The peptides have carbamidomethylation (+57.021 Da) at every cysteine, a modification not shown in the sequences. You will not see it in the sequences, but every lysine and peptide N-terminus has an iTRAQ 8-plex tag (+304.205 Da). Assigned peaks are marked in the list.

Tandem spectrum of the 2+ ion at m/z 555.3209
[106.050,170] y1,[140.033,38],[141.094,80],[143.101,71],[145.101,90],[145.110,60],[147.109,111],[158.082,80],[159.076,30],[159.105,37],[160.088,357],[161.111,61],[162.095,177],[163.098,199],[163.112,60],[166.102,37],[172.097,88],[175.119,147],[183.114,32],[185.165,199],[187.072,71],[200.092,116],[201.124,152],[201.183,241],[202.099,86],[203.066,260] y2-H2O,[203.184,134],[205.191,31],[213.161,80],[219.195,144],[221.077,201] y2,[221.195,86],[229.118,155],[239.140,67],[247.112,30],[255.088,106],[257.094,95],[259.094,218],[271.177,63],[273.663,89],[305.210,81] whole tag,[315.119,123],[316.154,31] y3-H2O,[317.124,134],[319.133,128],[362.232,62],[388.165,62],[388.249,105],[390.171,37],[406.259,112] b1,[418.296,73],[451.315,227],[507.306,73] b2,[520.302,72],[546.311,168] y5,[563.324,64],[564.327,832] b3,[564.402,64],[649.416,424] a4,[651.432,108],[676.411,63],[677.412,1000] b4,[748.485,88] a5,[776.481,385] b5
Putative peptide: TTGIVLDS (firm)
Modified residues: only the fixed ones
Elemental formula: C41[13C]7H84N11[15N]O17
Theoretical neutral mass: 1108.6283 Da
Share of listed intensity explained: 42%
Bonds covered: 7 of 7
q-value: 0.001
Precursor neutral mass: 1108.627 Da
Residues the ladder does not order: none

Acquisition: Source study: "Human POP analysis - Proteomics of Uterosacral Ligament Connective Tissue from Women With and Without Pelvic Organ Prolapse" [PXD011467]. The sample was taken from Homo sapiens. Sample details: material: uterosacral ligament connective tissue. Enzyme: trypsin. MS instrument: Q Exactive.